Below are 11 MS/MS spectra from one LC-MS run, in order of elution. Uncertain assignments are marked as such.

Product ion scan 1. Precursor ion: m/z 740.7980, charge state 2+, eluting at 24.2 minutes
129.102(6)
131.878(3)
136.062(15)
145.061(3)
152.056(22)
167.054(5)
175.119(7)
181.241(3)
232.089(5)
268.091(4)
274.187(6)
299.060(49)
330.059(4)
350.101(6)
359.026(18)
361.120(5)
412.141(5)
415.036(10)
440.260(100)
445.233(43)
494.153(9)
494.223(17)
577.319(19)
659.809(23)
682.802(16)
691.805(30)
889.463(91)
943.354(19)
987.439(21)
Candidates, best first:
1. SGSM[+15.9949]DPSGAHPS[+79.9663]VR (prob. 0.99)
From protein: KH domain-containing, RNA-binding, signal transduction-associated protein 1 (KHDRBS1, Q07666)
Observed mass: 1479.581 Da
Identified fragments: 175.119: y1; 274.187: y2; 987.439: y9; 494.223: y9^2; 145.061: b2; 232.089: b3; 494.153: b5; 943.354: b10; 440.260: y4-98; 577.319: y5-98; 889.463: y9-98; 445.233: y9-98^2; 361.120: b4-18; 691.805: precursor-98^2; 350.101: internal SM[+15.9949]D

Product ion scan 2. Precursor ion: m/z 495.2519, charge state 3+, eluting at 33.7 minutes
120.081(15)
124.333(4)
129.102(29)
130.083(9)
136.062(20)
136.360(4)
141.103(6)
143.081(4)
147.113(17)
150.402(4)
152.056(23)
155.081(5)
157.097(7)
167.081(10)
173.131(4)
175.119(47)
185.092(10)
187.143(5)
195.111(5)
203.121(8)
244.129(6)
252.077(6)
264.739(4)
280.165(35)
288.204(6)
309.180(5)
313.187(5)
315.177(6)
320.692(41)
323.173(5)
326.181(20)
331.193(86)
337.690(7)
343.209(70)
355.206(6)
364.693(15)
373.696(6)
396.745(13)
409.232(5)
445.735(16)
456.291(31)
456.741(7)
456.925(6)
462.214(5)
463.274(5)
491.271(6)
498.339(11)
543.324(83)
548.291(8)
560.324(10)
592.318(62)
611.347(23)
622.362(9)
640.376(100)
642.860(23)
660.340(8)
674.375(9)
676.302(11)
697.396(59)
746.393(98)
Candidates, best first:
1. TPRPAS[+79.9663]PGPSLPAR (prob. 0.98)
From protein: MICAL-like protein 2 (MICALL2, Q8IY33)
Observed mass: 1482.734 Da
Identified fragments: 175.119: y1; 343.209: y3; 456.291: y4; 543.324: y5; 640.376: y6; 320.692: y6^2; 697.396: y7; 355.206: b3; 326.181: y3-17; 622.362: y6-18; 642.860: y13-98^2; 592.318: b6-98; 746.393: b8-98; 373.696: b8-98^2; 155.081: internal PG; 157.097: internal PS-28; 167.081: internal PS-18; 185.092: internal PS

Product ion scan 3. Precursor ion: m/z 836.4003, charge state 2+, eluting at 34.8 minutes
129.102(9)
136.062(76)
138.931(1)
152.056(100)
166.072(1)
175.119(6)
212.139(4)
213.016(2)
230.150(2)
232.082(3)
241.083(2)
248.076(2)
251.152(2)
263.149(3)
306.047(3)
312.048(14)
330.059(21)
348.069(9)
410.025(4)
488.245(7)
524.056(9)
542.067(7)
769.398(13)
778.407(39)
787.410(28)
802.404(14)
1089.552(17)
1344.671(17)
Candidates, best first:
1. KTSS[+79.9663]VSSISQVSPER (prob. 0.50)
2. KTS[+79.9663]SVSSISQVSPER (prob. 0.40)
From protein: Phosphatidylinositol 4-kinase alpha (PI4KA, P42356)
Observed mass: 1670.786 Da
Identified fragments, taking the likeliest candidate: 175.119: y1; 488.245: y4; 802.404: y7; 1089.552: y10; 230.150: b2; 1344.671: y13-98; 212.139: b2-18; 787.410: precursor-98^2

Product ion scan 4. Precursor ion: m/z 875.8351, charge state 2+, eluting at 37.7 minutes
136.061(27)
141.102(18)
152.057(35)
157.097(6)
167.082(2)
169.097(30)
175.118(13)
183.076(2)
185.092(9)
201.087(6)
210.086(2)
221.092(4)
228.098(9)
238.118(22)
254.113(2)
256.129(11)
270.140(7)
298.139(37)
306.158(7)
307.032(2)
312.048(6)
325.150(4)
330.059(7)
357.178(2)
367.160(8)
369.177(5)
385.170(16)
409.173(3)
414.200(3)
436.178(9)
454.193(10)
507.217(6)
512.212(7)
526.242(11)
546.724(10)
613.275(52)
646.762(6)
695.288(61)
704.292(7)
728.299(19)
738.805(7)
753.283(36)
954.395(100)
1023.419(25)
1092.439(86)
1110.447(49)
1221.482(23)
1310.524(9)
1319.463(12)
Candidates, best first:
1. ASSPAESS[+79.9663]PEDSGYMR (prob. 0.99)
From protein: Insulin receptor substrate 2 (IRS2, Q9Y4H2)
Observed mass: 1749.656 Da
Identified fragments: 175.118: y1; 306.158: y2; 526.242: y4; 613.275: y5; 728.299: y6; 954.395: y8; 753.283: y13^2; 414.200: b5; 1023.419: y9-98; 512.212: y9-98^2; 1110.447: y10-98; 1319.463: y11-18; 1310.524: y12-98; 704.292: y13-98^2; 228.098: b3-18; 325.150: b4-18; 141.102: internal PA-28; 157.097: internal SP-28; 167.082: internal SP-18; 169.097: internal PA; 183.076: internal AE-18; 185.092: internal SP; 201.087: internal AE; 221.092: internal GY; 238.118: internal SPA-18; 256.129: internal SPA; 298.139: internal PAE; 385.170: internal SPAE

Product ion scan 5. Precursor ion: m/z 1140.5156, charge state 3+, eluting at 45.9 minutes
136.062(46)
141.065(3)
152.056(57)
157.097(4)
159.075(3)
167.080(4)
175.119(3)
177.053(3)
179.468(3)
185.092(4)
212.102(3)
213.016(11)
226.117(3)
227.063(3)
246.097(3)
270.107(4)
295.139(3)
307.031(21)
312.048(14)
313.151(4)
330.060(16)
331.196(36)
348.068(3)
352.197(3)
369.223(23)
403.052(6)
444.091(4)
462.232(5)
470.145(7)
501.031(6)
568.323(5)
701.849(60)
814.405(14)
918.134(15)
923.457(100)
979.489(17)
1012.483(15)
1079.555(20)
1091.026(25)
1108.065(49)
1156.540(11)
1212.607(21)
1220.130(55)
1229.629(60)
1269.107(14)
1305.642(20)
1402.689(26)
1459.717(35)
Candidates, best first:
1. GTEPS[+79.9663]PGGTPQPSRPVS[+79.9663]PAGPPEGVPEEAQPPR (prob. 0.60)
2. GTEPS[+79.9663]PGGTPQPS[+79.9663]RPVSPAGPPEGVPEEAQPPR (prob. 0.10)
3. GTEPSPGGT[+79.9663]PQPSRPVS[+79.9663]PAGPPEGVPEEAQPPR (prob. 0.10)
From protein: B-cell CLL/lymphoma 7 protein family member C (BCL7C, Q8WUZ0)
Observed mass: 3418.525 Da
Identified fragments, taking the likeliest candidate: 175.119: y1; 369.223: y3; 568.323: y5; 923.457: y8; 462.232: y8^2; 1079.555: y10; 1305.642: y12; 1402.689: y13; 701.849: y13^2; 1459.717: y14; 814.405: y16^2; 159.075: b2; 352.197: y3-17; 1229.629: y24-98^2; 141.065: b2-18; 270.107: b3-18; 157.097: internal GV; 167.080: internal PS-18; 185.092: internal PS; 212.102: internal PGG; 226.117: internal PQ; 295.139: internal QPS-18; 313.151: internal QPS

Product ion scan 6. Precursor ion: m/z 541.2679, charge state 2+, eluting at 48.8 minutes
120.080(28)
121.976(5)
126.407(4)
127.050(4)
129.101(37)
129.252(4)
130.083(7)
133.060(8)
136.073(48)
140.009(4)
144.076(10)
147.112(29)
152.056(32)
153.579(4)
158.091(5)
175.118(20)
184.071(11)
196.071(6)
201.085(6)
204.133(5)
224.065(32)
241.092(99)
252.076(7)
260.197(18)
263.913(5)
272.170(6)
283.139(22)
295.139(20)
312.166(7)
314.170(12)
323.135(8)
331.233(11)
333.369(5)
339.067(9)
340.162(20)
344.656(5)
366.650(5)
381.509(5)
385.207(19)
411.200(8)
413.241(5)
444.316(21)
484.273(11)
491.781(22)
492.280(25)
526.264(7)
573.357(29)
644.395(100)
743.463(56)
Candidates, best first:
1. S[+79.9663]GNVAELALK (prob. 0.99)
From protein: Nuclear autoantigenic sperm protein (NASP, P49321)
Observed mass: 1080.521 Da
Identified fragments: 147.112: y1; 260.197: y2; 331.233: y3; 444.316: y4; 573.357: y5; 644.395: y6; 743.463: y7; 339.067: b3; 129.101: y1-18; 127.050: b2-98; 241.092: b3-98; 340.162: b4-98; 411.200: b5-98; 140.009: a1; 492.280: precursor-98^2; 201.085: internal AE; 314.170: internal AEL; 385.207: internal AELA

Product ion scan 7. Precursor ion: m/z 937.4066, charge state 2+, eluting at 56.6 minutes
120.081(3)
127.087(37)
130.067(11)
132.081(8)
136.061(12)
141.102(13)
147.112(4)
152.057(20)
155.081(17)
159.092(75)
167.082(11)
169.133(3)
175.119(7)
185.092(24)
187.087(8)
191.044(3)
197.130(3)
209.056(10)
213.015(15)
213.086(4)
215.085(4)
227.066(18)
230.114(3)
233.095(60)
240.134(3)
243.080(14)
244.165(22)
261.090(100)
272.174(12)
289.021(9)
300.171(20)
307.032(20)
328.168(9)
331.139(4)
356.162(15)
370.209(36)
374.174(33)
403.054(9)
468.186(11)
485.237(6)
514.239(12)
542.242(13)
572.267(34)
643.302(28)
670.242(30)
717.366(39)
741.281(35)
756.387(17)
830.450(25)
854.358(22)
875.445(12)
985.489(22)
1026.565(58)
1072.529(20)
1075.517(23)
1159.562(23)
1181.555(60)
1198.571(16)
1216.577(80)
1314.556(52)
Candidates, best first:
1. EMLWGSSTQLASDGS[+79.9663]PK (prob. 0.99)
From protein: Dedicator of cytokinesis protein 11 (DOCK11, Q5JSL3)
Observed mass: 1872.799 Da
Identified fragments: 147.112: y1; 244.165: y2; 468.186: y4; 670.242: y6; 741.281: y7; 854.358: y8; 542.242: y10^2; 1314.556: y13; 261.090: b2; 374.174: b3; 370.209: y4-98; 485.237: y5-98; 572.267: y6-98; 643.302: y7-98; 756.387: y8-98; 985.489: y10-98; 1072.529: y11-98; 1159.562: y12-98; 1216.577: y13-98; 243.080: b2-18; 356.162: b3-18; 233.095: a2; 230.114: internal TQ; 272.174: internal LW-28; 300.171: internal LW; 331.139: internal WGS; 159.092: immonium W

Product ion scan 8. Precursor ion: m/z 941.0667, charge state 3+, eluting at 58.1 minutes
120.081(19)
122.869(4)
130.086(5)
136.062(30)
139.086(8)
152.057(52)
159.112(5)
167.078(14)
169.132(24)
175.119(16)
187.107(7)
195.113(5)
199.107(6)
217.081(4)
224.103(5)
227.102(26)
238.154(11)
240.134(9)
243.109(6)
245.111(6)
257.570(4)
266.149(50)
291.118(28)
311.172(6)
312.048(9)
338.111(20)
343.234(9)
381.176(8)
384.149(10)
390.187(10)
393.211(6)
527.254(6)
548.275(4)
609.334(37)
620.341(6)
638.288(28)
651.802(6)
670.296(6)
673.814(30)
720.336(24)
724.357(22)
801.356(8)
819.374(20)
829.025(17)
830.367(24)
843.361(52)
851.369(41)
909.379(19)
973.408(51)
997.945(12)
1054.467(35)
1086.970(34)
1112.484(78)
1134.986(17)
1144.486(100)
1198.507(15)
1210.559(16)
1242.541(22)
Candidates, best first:
1. LGS[+79.9663]PVDNLEDM[+15.9949]DRDDLTDDSVFTR (prob. 0.90)
From protein: Zinc finger protein 318 (ZNF318, Q5VUA4)
Observed mass: 2820.178 Da
Identified fragments: 175.119: y1; 609.334: y5; 724.357: y6; 720.336: y12^2; 851.369: y14^2; 973.408: y16^2; 1086.970: y18^2; 1144.486: y19^2; 1242.541: y21^2; 338.111: b3; 819.374: y14-64^2; 1112.484: y19-64^2; 240.134: b3-98; 120.081: immonium F

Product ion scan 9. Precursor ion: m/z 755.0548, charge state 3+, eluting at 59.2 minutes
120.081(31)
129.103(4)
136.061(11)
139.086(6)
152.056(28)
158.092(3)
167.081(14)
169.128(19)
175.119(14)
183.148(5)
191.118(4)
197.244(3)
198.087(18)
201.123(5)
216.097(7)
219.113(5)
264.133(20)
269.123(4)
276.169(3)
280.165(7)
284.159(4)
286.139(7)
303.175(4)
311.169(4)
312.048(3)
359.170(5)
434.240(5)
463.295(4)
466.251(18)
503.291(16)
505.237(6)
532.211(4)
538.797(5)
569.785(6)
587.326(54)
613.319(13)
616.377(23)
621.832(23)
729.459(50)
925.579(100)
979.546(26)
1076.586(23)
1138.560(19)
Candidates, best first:
1. FAQSAPGS[+79.9663]PLSSQPVLITVQR (prob. 0.35)
2. FAQSAPGSPLS[+79.9663]SQPVLITVQR (prob. 0.30)
3. FAQSAPGSPLSS[+79.9663]QPVLITVQR (prob. 0.25)
From protein: Forkhead box protein K2 (FOXK2, Q01167)
Observed mass: 2262.143 Da
Identified fragments, taking the likeliest candidate: 175.119: y1; 303.175: y2; 503.291: y4; 616.377: y5; 729.459: y6; 925.579: y8; 463.295: y8^2; 219.113: b2; 505.237: b5; 158.092: y1-17; 191.118: a2; 198.087: internal QS-18; 201.123: internal LS; 216.097: internal QS; 532.211: internal PGS[+79.9663]PL; 120.081: immonium F

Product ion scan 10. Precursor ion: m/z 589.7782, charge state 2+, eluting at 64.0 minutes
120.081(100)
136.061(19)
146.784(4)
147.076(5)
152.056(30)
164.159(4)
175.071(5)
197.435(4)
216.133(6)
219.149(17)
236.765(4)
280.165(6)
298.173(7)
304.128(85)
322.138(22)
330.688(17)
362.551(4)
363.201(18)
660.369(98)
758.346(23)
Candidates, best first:
1. SSFVPSLFS[+79.9663]K (prob. 0.95)
From protein: Caspase-7 (CASP7, P55210)
Observed mass: 1177.542 Da
Identified fragments: 758.346: y6; 175.071: b2; 322.138: b3; 216.133: y2-98; 363.201: y3-98; 660.369: y6-98; 330.688: y6-98^2; 304.128: b3-18; 147.076: a2; 280.165: internal PSL-18; 298.173: internal PSL; 120.081: immonium F

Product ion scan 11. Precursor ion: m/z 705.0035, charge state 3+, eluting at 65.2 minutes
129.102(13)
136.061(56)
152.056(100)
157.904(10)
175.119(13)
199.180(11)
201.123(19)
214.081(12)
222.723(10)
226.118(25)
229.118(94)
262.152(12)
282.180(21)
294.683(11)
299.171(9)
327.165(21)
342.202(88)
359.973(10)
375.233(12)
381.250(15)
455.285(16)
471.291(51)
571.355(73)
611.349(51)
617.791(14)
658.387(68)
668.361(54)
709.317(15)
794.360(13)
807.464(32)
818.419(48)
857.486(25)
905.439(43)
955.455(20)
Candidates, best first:
1. SGS[+79.9663]IVELIAGGGSSC[+57.0215]SPVLSR (prob. 0.60)
2. S[+79.9663]GSIVELIAGGGSSC[+57.0215]SPVLSR (prob. 0.30)
From protein: Huntingtin (HTT, P42858)
Observed mass: 2111.989 Da
Identified fragments, taking the likeliest candidate: 175.119: y1; 262.152: y2; 375.233: y3; 571.355: y5; 658.387: y6; 818.419: y7; 905.439: y8; 617.791: y13^2; 214.081: b3-98; 327.165: b4-98; 668.361: b7-98; 299.171: internal IAGG; 342.202: internal IVE; 455.285: internal IVEL

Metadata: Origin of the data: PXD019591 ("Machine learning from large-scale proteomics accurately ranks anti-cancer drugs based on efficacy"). Sample organism: Homo sapiens. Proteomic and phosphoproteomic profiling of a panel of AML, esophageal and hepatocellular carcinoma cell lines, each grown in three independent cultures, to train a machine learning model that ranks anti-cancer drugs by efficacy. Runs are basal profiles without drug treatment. Conditions of this sample: material: cancer cell line. Digestion: trypsin. The mass spectrometer was Q Exactive Plus.